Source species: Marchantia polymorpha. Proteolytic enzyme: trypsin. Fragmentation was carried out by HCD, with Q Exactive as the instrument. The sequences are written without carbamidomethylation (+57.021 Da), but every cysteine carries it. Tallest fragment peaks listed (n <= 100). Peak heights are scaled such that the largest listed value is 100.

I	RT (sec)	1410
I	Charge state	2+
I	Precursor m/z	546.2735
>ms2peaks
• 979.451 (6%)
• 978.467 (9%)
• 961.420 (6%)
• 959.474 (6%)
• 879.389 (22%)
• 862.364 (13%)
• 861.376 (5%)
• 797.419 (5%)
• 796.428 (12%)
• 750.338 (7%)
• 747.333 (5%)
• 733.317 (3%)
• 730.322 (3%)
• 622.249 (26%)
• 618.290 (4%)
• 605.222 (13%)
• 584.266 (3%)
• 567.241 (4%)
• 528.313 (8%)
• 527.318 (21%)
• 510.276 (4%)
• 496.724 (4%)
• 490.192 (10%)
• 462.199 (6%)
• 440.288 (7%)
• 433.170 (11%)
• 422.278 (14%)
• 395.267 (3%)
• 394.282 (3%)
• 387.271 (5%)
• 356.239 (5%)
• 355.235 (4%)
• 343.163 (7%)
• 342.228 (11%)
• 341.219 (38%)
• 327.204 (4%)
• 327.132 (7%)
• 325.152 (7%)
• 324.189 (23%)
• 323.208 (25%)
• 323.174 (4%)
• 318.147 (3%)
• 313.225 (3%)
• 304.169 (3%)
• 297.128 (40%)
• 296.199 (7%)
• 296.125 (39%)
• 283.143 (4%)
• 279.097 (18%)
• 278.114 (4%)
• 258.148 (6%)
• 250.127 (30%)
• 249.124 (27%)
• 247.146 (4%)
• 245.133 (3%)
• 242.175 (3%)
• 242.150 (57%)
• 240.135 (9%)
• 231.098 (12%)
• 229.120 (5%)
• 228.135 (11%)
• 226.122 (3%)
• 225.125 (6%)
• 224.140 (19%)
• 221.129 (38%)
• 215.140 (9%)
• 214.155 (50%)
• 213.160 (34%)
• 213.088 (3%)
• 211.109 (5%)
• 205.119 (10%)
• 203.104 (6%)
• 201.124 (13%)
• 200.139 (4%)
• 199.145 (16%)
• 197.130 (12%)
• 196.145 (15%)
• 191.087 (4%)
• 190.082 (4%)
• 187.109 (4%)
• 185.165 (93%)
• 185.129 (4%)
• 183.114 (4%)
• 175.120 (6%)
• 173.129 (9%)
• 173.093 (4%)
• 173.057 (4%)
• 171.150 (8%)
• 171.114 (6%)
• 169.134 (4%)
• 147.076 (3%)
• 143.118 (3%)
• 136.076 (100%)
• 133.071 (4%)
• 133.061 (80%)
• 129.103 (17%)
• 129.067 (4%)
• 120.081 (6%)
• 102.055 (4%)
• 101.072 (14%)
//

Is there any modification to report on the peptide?
No, there is none to report.

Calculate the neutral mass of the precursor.
1090.532 Da, which is the difference m/z − 1.00728 multiplied by 2.

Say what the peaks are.
133.061 -> y1; 296.125 -> y2; 622.249 -> y5; 750.338 -> y6; 879.389 -> y7; 978.467 -> y8; 213.160 -> b2; 796.428 -> b7; 959.474 -> b8; 278.114 -> y2-18; 279.097 -> y2-17; 605.222 -> y5-17; 733.317 -> y6-17; 861.376 -> y7-18; 862.364 -> y7-17; 961.420 -> y8-17; 324.189 -> b3-18; 185.165 -> a2; 327.132 -> int PDN; 490.192 -> int PDNY; 102.055 -> immonium E; 136.076 -> immonium Y

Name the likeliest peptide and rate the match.
IVEKPDNYN
Match probability: 99%
Not ruled out: none

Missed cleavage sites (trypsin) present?
None were missed.